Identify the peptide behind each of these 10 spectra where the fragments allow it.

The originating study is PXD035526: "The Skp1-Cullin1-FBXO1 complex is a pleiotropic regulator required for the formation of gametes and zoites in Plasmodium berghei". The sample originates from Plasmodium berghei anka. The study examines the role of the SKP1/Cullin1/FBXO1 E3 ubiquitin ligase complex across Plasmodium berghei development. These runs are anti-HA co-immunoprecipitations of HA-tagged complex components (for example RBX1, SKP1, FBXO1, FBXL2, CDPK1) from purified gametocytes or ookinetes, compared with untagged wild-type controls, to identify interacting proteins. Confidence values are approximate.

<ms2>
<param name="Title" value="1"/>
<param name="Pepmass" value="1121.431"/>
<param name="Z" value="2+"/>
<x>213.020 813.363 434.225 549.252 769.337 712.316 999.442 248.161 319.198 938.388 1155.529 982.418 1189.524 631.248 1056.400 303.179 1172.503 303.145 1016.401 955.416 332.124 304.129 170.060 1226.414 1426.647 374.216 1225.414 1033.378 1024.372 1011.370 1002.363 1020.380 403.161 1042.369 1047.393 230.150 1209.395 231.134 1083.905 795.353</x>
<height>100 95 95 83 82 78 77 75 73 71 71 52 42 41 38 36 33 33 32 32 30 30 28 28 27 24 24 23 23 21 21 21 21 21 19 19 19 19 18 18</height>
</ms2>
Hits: no reliable match

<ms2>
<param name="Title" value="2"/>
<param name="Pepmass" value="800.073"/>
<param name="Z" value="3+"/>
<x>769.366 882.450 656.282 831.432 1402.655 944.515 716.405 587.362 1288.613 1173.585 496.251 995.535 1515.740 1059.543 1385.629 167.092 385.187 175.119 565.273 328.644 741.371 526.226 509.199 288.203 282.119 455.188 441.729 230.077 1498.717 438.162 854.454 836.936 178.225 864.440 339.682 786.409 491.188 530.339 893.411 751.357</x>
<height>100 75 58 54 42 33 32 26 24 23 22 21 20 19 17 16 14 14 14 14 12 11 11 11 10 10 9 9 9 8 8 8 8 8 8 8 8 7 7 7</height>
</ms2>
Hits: unidentified

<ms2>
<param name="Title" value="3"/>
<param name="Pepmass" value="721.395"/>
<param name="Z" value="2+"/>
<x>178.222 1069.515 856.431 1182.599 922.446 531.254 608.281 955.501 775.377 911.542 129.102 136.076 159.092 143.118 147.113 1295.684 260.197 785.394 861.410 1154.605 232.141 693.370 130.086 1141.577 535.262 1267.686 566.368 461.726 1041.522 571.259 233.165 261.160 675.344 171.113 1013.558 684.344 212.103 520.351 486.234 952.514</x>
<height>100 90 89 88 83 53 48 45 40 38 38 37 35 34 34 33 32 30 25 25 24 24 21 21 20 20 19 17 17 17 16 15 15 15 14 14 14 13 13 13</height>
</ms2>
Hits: unknown

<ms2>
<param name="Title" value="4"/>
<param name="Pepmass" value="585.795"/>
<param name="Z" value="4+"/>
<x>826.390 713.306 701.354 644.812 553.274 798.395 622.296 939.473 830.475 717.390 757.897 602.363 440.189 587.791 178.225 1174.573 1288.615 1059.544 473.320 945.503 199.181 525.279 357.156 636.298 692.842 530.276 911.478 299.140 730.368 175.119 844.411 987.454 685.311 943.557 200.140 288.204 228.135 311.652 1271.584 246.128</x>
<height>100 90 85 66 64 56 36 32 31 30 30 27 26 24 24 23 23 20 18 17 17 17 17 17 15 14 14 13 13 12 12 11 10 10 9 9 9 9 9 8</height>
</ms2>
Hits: no confident match

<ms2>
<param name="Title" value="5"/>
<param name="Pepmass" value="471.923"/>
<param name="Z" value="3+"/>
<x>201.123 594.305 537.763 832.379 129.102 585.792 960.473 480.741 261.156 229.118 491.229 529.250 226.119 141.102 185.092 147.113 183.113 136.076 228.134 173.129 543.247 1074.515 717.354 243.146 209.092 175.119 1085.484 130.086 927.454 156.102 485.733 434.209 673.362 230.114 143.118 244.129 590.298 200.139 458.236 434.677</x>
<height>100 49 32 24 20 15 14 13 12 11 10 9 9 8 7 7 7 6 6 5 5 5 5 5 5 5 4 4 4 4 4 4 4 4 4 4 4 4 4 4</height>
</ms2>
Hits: none found

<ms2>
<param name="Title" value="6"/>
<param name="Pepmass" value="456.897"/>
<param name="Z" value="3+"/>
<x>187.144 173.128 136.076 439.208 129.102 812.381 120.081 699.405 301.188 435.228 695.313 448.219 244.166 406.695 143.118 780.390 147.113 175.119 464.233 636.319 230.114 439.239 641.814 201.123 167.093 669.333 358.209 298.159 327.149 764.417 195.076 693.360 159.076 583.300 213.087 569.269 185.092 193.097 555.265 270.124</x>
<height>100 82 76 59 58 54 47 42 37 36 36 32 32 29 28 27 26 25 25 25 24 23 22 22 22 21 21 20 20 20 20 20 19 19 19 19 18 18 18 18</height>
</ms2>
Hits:
- KTQTNQNT[+79.9663]IIK (45%)
- KTQT[+79.9663]NQNTIIK (30%)
- KT[+79.9663]QTNQNTIIK (15%)
Annotated peaks under the best match: {"y1-H2O": 129.10, "y1": 147.11, "y3^2": 187.14, "b3": 358.21, "b9^2": 555.27}

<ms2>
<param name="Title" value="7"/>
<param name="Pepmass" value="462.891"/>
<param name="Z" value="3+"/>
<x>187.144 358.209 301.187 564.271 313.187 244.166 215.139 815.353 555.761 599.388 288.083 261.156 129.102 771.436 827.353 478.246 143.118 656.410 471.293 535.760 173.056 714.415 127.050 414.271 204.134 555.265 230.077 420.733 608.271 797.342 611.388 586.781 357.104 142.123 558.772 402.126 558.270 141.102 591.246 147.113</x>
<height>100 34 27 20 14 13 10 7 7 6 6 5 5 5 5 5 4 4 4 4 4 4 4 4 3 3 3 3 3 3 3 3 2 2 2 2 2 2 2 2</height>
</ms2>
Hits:
- SY[+79.9663]N[+0.9840]INLNLLNK (60%)
- S[+79.9663]YN[+0.9840]INLNLLNK (25%)
- S[+79.9663]YNIN[+0.9840]LNLLNK (5%)
Annotated peaks under the best match: {"y1-H2O": 129.10, "y1": 147.11, "y4^2": 244.17, "y2": 261.16, "y5^2": 301.19, "y8^2": 471.29}

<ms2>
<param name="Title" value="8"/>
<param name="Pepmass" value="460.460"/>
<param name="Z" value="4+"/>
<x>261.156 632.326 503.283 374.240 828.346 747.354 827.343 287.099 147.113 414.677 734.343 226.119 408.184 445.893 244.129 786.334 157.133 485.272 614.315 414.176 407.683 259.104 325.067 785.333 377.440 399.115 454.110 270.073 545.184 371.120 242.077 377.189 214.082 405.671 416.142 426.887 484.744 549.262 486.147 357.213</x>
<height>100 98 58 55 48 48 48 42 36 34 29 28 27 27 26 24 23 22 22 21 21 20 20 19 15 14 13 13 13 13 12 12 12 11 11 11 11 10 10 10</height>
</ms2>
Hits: no confident match

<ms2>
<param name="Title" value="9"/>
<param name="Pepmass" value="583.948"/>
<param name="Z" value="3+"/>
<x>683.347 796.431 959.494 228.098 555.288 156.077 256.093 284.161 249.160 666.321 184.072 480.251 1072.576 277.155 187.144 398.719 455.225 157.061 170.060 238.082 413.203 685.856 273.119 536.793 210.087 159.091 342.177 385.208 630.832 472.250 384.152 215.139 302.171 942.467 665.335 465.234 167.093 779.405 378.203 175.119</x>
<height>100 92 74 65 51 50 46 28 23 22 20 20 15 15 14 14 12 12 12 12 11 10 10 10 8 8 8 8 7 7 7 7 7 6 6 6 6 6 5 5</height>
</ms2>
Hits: none found

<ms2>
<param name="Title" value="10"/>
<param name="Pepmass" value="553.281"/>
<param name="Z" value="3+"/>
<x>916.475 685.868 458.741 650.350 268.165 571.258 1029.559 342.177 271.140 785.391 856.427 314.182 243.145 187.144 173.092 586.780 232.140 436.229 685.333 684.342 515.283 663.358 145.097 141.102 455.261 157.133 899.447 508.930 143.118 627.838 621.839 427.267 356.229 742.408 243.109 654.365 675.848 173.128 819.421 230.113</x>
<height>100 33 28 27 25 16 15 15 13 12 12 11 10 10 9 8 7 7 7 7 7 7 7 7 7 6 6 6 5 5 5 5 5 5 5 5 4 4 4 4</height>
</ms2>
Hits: unknown